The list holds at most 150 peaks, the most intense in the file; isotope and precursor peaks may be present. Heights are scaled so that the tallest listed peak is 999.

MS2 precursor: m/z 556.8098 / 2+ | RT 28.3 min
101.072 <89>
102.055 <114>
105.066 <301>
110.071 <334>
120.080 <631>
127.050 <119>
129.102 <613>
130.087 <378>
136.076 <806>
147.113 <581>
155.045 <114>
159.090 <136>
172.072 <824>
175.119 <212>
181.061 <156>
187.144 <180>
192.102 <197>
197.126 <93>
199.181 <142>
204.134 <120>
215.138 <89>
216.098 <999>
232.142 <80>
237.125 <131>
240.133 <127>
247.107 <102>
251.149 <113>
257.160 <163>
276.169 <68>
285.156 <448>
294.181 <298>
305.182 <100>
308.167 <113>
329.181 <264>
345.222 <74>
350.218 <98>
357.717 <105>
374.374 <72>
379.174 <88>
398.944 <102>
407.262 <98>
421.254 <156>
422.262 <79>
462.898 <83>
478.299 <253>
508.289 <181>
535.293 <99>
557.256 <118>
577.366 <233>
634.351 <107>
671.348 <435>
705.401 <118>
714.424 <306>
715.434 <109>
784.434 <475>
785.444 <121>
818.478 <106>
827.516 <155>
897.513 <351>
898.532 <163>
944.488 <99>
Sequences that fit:
#1 SQILYYLGR, 99%
Modified residues: none; Molecular formula: C52H81N13O14; Theoretical neutral mass: 1111.6026 Da; Error: +2.2 ppm; Share of listed intensity explained: 30%; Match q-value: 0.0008; From protein: Uncharacterized protein (H312_00145, A0A059F5U5); Measured neutral mass: 1111.605 Da; Residues the ladder does not order: S1-Q2
Labelled peaks: imm. Q (101.072) | imm. Y (136.076) | y(1) (175.119) | b(2) (216.098) | y(2) (232.142) | b(3) (329.181) | y(3) (345.222) | y(4) (508.289) | y(5) (671.348) | y(6) (784.434) | y(6) isotope (785.444) | y(7) (897.513)

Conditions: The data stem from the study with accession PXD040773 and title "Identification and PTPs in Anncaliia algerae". Species: Anncaliia algerae. Recorded for this sample: material: purified polar tubes from germinated spores; extract: total extract: 2.5% SDS with 100 mM DTT. The proteins were cleaved with trypsin. Acquisition details: instrument Q Exactive HF, fragmentation HCD.